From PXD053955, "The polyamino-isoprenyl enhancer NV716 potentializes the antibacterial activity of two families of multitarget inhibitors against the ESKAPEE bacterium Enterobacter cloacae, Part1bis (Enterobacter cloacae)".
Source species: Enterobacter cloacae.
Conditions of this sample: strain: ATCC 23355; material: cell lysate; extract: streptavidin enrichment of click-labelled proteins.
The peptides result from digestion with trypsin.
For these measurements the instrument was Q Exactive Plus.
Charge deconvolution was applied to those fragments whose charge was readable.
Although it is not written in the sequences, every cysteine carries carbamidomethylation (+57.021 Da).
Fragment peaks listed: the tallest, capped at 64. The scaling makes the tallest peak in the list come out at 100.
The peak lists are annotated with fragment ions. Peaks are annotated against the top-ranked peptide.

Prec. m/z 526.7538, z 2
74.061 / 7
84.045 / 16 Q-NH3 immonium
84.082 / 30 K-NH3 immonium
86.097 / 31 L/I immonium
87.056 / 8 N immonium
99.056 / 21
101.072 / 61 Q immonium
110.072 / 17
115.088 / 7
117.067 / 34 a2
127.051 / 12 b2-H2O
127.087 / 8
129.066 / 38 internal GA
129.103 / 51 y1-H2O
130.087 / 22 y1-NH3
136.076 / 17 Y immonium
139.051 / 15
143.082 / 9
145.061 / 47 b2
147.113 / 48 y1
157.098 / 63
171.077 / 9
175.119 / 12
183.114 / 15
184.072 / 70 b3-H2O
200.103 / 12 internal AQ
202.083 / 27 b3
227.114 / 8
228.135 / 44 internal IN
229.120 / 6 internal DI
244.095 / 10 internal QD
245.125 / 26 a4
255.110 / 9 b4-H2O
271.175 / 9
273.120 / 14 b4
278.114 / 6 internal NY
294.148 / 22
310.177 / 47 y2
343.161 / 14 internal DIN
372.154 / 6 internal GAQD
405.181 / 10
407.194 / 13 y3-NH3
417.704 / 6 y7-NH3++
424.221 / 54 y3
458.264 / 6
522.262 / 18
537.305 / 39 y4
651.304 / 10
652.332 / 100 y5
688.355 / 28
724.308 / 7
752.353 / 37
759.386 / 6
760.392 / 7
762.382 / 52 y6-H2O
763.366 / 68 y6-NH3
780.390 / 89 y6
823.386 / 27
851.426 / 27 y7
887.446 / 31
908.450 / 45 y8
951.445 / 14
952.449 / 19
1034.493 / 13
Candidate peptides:
  GSGAQDINYK	secure
Mods: none
Backbone bonds with an ion: 8 of 9
From protein: Phage tail protein (HWQ14_08370, A0A7H8UCV9)
Location: 567-576
Species: Enterobacter cloacae
Precursor neutral mass: 1051.493 Da
Order taken from the database: G1-S2